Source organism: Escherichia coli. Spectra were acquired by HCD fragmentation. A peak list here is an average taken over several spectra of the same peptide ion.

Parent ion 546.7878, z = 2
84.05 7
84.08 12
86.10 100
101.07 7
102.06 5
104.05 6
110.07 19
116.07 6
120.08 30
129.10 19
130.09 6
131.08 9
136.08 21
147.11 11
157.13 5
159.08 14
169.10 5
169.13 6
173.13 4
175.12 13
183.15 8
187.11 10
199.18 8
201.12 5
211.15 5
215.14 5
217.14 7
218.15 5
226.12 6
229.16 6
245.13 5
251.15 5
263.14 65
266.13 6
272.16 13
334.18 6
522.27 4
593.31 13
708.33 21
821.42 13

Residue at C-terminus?
R, arginine.

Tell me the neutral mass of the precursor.
Evaluating 2 × (m/z − 1.00728) gives 1091.561 Da.

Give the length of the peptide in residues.
Residue count: 10.

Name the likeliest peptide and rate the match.
SALLDAAFER 99%

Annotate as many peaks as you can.
84.05 Imm-E-H2O
86.10 Imm-L/I
102.06 Imm-E
120.08 Imm-F
131.08 a2
159.08 b2
175.12 y1
272.16 b3
522.27 y4
593.31 y5
708.33 y6
821.42 y7